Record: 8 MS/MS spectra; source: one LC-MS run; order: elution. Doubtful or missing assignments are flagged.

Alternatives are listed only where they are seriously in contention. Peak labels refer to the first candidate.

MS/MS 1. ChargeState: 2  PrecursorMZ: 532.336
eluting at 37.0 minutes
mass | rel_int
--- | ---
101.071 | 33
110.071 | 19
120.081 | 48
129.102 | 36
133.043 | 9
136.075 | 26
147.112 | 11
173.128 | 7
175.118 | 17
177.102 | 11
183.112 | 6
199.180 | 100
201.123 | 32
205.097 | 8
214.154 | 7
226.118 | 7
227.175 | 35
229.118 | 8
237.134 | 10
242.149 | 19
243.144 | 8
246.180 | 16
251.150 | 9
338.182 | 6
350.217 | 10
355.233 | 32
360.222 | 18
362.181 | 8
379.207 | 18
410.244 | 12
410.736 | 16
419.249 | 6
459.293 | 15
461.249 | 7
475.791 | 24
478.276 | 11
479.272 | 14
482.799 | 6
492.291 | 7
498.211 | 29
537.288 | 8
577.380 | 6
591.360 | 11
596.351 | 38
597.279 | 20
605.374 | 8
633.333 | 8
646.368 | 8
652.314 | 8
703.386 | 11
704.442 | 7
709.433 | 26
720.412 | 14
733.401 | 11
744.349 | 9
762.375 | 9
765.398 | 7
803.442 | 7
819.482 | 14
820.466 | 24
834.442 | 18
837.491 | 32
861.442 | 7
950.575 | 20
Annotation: 246.180 is y2 | 360.222 is y3 | 459.293 is y4 | 596.351 is y5 | 709.433 is y6 | 837.491 is y7 | 419.249 is y7²⁺ | 950.575 is y8 | 475.791 is y8²⁺ | 227.175 is b2 | 355.233 is b3 | 605.374 is b5 | 704.442 is b6 | 820.466 is y7-NH3 | 410.736 is y7-NH3²⁺ | 199.180 is a2 | 577.380 is a5 | 214.154 is int LQ-CO | 237.134 is int HV | 242.149 is int LQ | 243.144 is int NK | 251.150 is int IH | 350.217 is int IHV | 379.207 is int QIH | 478.276 is int QIHV | 479.272 is int HVNK | 492.291 is int LQIH | 101.071 is imm. Q | 110.071 is imm. H
Suggested sequence: ILQIHVNKV - 99%

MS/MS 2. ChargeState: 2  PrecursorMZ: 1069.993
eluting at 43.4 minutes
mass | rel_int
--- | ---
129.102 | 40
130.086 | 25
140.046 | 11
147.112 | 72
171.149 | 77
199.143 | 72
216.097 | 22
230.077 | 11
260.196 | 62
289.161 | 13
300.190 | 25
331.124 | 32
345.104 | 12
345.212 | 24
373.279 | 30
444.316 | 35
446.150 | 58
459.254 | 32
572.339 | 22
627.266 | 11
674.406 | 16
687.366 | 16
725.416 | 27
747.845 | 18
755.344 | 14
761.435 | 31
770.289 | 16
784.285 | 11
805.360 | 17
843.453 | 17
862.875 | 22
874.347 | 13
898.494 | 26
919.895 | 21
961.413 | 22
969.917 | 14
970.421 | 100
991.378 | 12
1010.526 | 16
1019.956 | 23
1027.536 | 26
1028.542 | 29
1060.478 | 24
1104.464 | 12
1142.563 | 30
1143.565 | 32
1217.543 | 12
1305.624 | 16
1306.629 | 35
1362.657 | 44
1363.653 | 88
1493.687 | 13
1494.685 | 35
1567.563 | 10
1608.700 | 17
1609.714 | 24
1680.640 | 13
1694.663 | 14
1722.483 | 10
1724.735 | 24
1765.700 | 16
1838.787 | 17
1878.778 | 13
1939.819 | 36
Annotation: 147.112 is y1 | 260.196 is y2 | 373.279 is y3 | 444.316 is y4 | 674.406 is y6 | 761.435 is y7 | 898.494 is y8 | 1027.536 is y9 | 1142.563 is y10 | 1305.624 is y11 | 1362.657 is y12 | 1493.687 is y13 | 1608.700 is y14 | 1838.787 is y16 | 919.895 is y16²⁺ | 1939.819 is y17 | 970.421 is y17²⁺ | 1019.956 is y18²⁺ | 199.143 is b2 | 300.190 is b3 | 1694.663 is b15 | 1765.700 is b16 | 1878.778 is b17 | 129.102 is y1-H2O | 130.086 is y1-NH3 | 1010.526 is y9-NH3 | 961.413 is y17-H2O²⁺ | 627.266 is b6-H2O | 874.347 is b16-H2O²⁺ | 171.149 is a2 | 1060.478 is parent-H2O²⁺ | 1028.542 is y9 13C | 1143.565 is y10 13C | 1306.629 is y11 13C | 1363.653 is y12 13C | 1494.685 is y13 13C | 1609.714 is y14 13C
Suggested sequence: VVTN[Deamidated]DDMGYDEHSTEALIK with an M+1 precursor - 90%

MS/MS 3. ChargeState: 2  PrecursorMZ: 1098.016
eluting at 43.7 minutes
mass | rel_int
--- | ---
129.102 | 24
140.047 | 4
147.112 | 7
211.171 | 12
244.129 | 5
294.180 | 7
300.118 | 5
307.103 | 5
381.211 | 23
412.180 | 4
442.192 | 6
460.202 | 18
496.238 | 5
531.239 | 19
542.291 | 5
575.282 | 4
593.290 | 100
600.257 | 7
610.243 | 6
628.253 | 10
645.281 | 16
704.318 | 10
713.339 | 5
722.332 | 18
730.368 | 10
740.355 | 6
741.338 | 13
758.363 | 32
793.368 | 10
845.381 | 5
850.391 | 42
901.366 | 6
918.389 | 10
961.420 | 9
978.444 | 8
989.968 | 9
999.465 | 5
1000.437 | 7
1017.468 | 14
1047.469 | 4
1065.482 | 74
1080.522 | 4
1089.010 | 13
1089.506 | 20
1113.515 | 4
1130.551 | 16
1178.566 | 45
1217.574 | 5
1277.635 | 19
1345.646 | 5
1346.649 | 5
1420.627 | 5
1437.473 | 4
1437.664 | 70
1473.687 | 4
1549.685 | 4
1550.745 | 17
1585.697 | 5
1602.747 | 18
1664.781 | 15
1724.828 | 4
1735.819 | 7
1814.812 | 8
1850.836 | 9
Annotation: 147.112 is y1 | 294.180 is y2 | 381.211 is y3 | 496.238 is y4 | 593.290 is y5 | 722.332 is y6 | 793.368 is y7 | 850.391 is y8 | 978.444 is y9 | 1065.482 is y10 | 1178.566 is y11 | 1277.635 is y12 | 1437.664 is y13 | 1550.745 is y14 | 1664.781 is y15 | 1735.819 is y16 | 1850.836 is y17 | 989.968 is y18²⁺ | 460.202 is b4 | 531.239 is b5 | 645.281 is b6 | 758.363 is b7 | 918.389 is b8 | 1017.468 is b9 | 1130.551 is b10 | 1217.574 is b11 | 1345.646 is b12 | 1473.687 is b14 | 1602.747 is b15 | 1814.812 is b17 | 129.102 is y1-H2O | 575.282 is y5-H2O | 704.318 is y6-H2O | 961.420 is y9-NH3 | 1047.469 is y10-H2O | 1420.627 is y13-NH3 | 442.192 is b4-H2O | 628.253 is b6-NH3 | 740.355 is b7-H2O | 741.338 is b7-NH3 | 901.366 is b8-NH3 | 1000.437 is b9-NH3 | 1113.515 is b10-NH3 | 1585.697 is b15-NH3 | 730.368 is a7 | 1089.010 is parent-H2O²⁺ | 1089.506 is parent-NH3²⁺ | 244.129 is int DK | 300.118 is int PDS | 1346.649 is b12 13C
Suggested sequence: TDKDANIC[Carbamidomethyl]VISQGAEPDSFK - 75% / another sequence or form - 25%

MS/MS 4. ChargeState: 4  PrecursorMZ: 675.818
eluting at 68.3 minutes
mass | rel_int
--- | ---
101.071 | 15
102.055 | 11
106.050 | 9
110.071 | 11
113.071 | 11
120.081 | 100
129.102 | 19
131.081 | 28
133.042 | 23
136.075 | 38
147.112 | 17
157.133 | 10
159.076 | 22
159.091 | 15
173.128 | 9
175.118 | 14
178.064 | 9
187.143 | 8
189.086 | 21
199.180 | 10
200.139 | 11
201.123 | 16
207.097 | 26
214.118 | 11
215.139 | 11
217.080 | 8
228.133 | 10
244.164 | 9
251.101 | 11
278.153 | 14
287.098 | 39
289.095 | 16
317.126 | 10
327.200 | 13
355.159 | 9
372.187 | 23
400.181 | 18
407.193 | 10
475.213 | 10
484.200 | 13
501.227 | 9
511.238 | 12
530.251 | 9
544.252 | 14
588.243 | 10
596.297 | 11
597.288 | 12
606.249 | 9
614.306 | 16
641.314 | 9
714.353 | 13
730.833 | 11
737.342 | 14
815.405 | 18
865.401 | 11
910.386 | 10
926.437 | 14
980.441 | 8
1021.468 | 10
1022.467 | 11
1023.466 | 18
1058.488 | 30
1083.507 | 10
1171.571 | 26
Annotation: 147.112 is y1 | 278.153 is y2 | 407.193 is y3 | 544.252 is y4 | 714.353 is y6 | 815.405 is y7 | 1058.488 is y9 | 1171.571 is y10 | 159.076 is b2 | 910.386 is b9 | 1023.466 is b10 | 129.102 is y1-H2O | 926.437 is y8-NH3 | 641.314 is y11-H2O²⁺ | 131.081 is a2 | 101.071 is imm. Q | 102.055 is imm. E | 110.071 is imm. H | 120.081 is imm. F | 133.042 is imm. C(cam)
Suggested sequence: ASDN[Deamidated]GHVIDIFAC[Carbamidomethyl]QLDQTGLHEMK - 90%

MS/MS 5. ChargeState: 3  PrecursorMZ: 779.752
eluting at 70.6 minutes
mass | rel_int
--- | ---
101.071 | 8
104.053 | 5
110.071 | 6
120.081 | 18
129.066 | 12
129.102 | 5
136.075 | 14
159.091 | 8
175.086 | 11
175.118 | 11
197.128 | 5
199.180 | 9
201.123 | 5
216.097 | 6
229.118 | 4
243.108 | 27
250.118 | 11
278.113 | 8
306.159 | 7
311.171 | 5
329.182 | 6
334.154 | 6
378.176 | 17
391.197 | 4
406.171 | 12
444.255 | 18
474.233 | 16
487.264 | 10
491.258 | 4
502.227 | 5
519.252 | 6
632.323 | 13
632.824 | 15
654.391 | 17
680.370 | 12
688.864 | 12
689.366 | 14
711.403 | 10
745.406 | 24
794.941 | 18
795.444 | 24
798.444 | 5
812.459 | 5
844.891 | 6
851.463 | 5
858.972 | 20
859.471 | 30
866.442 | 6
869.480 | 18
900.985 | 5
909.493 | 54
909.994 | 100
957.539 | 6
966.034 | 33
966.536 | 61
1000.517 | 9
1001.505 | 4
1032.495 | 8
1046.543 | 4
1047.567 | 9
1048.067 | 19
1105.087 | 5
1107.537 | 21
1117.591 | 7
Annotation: 175.118 is y1 | 680.370 is y6 | 1107.537 is y11 | 632.323 is y12²⁺ | 688.864 is y13²⁺ | 745.406 is y14²⁺ | 794.941 is y15²⁺ | 858.972 is y16²⁺ | 909.493 is y17²⁺ | 966.034 is y18²⁺ | 1047.567 is y19²⁺ | 129.066 is b2 | 243.108 is b3 | 406.171 is b4 | 519.252 is b5 | 900.985 is y17-NH3²⁺ | 502.227 is b5-NH3 | 101.071 is a2 | 378.176 is a4 | 491.258 is a5 | 216.097 is int GAS | 311.171 is int TQV-H2O | 329.182 is int TQV | 391.197 is int NYL | 120.081 is imm. F | 136.075 is imm. Y | 632.824 is y12²⁺ 13C | 689.366 is y13²⁺ 13C | 795.444 is y15²⁺ 13C | 859.471 is y16²⁺ 13C | 909.994 is y17²⁺ 13C | 966.536 is y18²⁺ 13C | 1048.067 is y19²⁺ 13C
Suggested sequence: GANYLTQVLLRPGASDLTGSFR with an M+1 precursor - 99%

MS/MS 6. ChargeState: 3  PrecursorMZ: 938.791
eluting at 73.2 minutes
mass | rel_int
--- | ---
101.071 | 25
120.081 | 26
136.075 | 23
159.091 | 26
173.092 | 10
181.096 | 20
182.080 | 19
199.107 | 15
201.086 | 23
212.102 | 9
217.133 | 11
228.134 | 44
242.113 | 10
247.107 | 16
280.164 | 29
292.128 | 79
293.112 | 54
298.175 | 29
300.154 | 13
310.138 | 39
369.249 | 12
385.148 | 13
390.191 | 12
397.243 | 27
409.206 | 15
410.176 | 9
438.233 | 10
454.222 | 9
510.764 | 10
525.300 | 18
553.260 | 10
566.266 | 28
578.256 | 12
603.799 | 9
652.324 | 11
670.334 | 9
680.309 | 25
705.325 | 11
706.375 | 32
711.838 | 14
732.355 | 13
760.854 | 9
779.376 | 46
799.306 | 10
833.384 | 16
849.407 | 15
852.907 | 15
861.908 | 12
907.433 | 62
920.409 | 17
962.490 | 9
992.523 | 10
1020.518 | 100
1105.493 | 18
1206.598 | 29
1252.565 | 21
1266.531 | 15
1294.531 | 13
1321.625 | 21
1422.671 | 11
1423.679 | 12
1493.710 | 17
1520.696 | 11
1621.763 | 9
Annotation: 182.080 is y1 | 310.138 is y2 | 409.206 is y3 | 706.375 is y6 | 410.176 is b4 | 566.266 is b6 | 680.309 is b7 | 779.376 is b8 | 390.191 is b8²⁺ | 907.433 is b9 | 454.222 is b9²⁺ | 1020.518 is b10 | 510.764 is b10²⁺ | 1206.598 is b11 | 603.799 is b11²⁺ | 1321.625 is b12 | 1422.671 is b13 | 711.838 is b13²⁺ | 1493.710 is b14 | 1621.763 is b15 | 861.908 is b16²⁺ | 292.128 is y2-H2O | 293.112 is y2-NH3 | 852.907 is b16-H2O²⁺ | 992.523 is a10 | 173.092 is int TA | 181.096 is int TP-H2O | 199.107 is int TP | 228.134 is int VQ | 280.164 is int PTV-H2O | 298.175 is int PTV | 300.154 is int TPT | 397.243 is int PTVV | 525.300 is int PTVVQ | 101.071 is imm. Q | 136.075 is imm. Y | 159.091 is imm. W | 1423.679 is b13 13C
Suggested sequence: HSGQGVNVQIWDTAQTIDGTPTVVQY - 99%

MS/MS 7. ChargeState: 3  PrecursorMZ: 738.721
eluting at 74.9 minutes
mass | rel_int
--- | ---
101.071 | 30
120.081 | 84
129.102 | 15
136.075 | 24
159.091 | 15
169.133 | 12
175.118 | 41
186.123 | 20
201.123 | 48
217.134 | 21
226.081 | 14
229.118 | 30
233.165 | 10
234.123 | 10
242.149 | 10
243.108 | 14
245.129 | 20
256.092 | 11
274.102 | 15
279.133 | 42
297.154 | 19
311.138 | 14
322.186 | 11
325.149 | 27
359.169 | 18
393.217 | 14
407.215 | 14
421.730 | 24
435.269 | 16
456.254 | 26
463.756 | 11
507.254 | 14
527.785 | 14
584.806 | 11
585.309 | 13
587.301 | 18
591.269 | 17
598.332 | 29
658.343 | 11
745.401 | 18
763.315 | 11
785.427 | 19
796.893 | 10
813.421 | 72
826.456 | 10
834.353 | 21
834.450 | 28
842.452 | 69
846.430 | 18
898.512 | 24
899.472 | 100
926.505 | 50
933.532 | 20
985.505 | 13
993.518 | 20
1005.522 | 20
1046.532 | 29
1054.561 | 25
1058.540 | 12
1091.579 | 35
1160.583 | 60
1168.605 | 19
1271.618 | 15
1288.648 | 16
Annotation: 175.118 is y1 | 322.186 is y2 | 435.269 is y3 | 598.332 is y4 | 745.401 is y5 | 842.452 is y6 | 421.730 is y6²⁺ | 899.472 is y7 | 1046.532 is y8 | 1160.583 is y9 | 1288.648 is y10 | 993.518 is y16²⁺ | 229.118 is b2 | 456.254 is b4 | 813.421 is b7 | 407.215 is b7²⁺ | 926.505 is b8 | 463.756 is b8²⁺ | 1054.561 is b9 | 527.785 is b9²⁺ | 1168.605 is b10 | 584.806 is b10²⁺ | 658.343 is b11²⁺ | 1271.618 is y10-NH3 | 201.123 is a2 | 785.427 is a7 | 898.512 is a8 | 217.134 is int PF-CO | 242.149 is int IQ | 243.108 is int QN | 245.129 is int PF | 311.138 is int FY | 101.071 is imm. Q | 120.081 is imm. F | 136.075 is imm. Y | 585.309 is b10²⁺ 13C
Suggested sequence: VEARPPYIQNFGPFYLFR - 75% / another sequence or form - 25%

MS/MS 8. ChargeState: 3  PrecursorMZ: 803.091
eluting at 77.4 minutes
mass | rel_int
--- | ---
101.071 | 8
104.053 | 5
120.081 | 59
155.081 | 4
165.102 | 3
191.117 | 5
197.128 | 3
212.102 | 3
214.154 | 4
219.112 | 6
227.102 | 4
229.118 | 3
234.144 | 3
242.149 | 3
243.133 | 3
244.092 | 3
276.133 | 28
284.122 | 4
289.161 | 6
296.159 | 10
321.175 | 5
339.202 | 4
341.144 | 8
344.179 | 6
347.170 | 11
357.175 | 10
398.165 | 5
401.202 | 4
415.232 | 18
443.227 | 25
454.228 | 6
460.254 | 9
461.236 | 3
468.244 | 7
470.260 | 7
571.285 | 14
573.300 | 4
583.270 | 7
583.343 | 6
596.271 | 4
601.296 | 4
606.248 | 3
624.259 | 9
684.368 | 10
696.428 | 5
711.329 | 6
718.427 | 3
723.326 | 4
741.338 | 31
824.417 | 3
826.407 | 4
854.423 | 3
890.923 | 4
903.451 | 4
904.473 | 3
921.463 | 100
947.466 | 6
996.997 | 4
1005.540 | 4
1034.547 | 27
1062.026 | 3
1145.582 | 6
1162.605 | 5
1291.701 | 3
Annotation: none
Suggested sequence: unknown

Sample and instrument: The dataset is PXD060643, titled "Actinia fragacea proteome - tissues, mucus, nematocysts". The sample was sourced from Actinia fragacea. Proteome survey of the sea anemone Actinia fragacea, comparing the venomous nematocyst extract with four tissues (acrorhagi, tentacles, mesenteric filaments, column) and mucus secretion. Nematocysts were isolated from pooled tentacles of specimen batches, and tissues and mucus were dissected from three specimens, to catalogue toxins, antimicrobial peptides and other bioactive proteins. Recorded for this sample: material: nematocysts; extract: SDT buffer protein extract, trypsin digest. The digest was prepared with trypsin. Measured on Q Exactive HF.